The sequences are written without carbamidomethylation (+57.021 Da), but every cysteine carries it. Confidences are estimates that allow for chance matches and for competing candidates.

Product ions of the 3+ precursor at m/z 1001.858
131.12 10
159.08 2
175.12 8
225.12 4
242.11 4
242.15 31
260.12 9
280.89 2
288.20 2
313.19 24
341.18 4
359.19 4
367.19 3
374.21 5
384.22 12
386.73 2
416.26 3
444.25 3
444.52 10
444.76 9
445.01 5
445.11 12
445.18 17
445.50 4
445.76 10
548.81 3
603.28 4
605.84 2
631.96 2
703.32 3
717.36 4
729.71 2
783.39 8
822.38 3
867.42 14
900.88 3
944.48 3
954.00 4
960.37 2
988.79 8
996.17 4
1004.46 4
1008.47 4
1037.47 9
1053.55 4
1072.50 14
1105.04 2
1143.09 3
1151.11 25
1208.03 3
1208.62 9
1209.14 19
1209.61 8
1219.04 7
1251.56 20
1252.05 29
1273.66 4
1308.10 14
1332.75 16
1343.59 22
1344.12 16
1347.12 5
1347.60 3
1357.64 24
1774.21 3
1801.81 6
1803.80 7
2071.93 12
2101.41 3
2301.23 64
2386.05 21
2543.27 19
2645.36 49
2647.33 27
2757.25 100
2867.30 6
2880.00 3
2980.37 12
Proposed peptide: TGTVTQDPVQANQPLTQQTPNPGVSLRR [0.90]
Modified residues: none | Monoisotopic mass: 3002.5534 Da | Share of listed intensity explained: 23% | Organism: Mus musculus | Order not fixed by the main ion series: T1-G2, T5-Q6, P8-Q18, T19-R27
Peaks accounted for: y21 at 2301.23, y24 at 2645.36, y21²⁺ at 1151.11, y7-NH3²⁺ at 384.22, y22²⁺ at 1208.62, b3 at 260.12, y1 at 175.12, parent-NH3³⁺ at 996.17, b3-H2O at 242.11, b4 at 359.19, b4-H2O at 341.18, b7 at 703.32, y10²⁺ at 548.81, b2 at 159.08

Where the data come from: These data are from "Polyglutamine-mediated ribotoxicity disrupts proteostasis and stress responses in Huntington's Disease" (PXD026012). Organisms in this study: Homo sapiens and Mus musculus. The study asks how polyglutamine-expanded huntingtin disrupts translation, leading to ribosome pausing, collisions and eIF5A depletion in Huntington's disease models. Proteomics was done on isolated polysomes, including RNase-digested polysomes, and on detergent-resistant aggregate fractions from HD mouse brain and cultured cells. The sample: method: HCD, Orbitrap MS/MS peak list (MaxQuant). Digestion enzyme: trypsin. Fragment m/z values are singly charged equivalents where a charge could be assigned, and as recorded otherwise.